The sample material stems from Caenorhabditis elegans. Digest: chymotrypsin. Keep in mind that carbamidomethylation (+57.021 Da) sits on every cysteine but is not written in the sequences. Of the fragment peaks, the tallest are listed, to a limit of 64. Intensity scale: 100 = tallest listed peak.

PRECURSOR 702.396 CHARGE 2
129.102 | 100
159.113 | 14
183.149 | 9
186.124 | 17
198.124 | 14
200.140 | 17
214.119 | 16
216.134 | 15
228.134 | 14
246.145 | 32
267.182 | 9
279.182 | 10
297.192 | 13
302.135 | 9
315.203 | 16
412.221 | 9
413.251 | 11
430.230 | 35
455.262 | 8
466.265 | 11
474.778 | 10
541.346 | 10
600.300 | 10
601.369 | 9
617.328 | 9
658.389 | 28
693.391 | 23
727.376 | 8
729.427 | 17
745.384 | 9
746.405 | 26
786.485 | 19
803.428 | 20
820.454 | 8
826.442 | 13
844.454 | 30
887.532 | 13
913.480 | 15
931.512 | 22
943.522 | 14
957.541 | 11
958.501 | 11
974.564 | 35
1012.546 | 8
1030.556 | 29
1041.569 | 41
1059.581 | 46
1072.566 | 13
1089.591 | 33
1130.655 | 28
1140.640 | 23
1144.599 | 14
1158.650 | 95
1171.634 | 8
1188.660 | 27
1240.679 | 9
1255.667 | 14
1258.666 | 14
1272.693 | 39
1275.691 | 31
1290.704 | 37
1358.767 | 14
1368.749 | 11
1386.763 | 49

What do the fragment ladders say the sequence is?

For the precursor at m/z 702.396 in charge state 2+, the neutral mass is 1402.777 Da.

The y series goes from the C-terminus, and its starting value is water plus a proton (19.018):
y2 246.145: +227.127 = perhaps A + R, or L/I + N, or Q + V (order unknown)
y? 601.369: +355.224 = a stretch that the mass alone does not identify
y? 658.389: +57.020 = G
y? 786.485: +128.096 = K
y? 887.532: +101.047 = T
y? 974.564: +87.032 = S
y? 1089.591: +115.027 = D
y? 1188.660: +99.069 = V
y? 1275.691: +87.031 = S
Step from the last y ion to MH+: 128.09 = K

The b series is read from the N-terminus and starts from a proton (1.007):
b2 216.134: +215.127 = perhaps K + S (order unknown)
b3 315.203: +99.069 = V
b4 430.230: +115.027 = D
b? 746.405: +316.175 = a stretch that the mass alone does not identify
b? 803.428: +57.023 = G
b? 1059.581: +256.153 = perhaps K + Q (order unknown)
b? 1158.650: +99.069 = V
b? 1272.693: +114.043 = N
End of the b ladder to MH+ - H2O: 113.08 = L/I

These steps get as far as KSVDSTKG{256.153}VNL, leaving the gaps open. L is written for L/I.

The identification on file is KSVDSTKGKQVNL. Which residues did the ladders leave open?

- KQ: calculated 256.154, observed 256.153
The peptide's calculated mass is 1402.778 Da.

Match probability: 0.99
Peak identities: 186.124 int. KG | 198.124 b2-H2O+ | 214.119 int. VN | 216.134 b2+ | 228.134 y2-H2O+ | 246.145 y2+ | 297.192 b3-H2O+ | 302.135 int. SVD | 315.203 b3+ | 412.221 b4-H2O+ | 413.251 int. GKQV | 430.230 b4+ | 455.262 y4-H2O+ | 466.265 b9++ | 600.300 b6-H2O+ | 601.369 y5+ | 658.389 y6+ | 693.391 precursor-H2O++ | 746.405 b7+ | 786.485 y7+ | 803.428 b8+ | 887.532 y8+ | 957.541 y9-NH3+ | 974.564 y9+ | 1041.569 b10-H2O+ | 1059.581 b10+ | 1072.566 y10-NH3+ | 1089.591 y10+ | 1130.655 a11+ | 1140.640 b11-H2O+ | 1158.650 b11+ | 1171.634 y11-NH3+ | 1188.660 y11+ | 1255.667 b12-NH3+ | 1258.666 y12-NH3+ | 1272.693 b12+ | 1275.691 y12+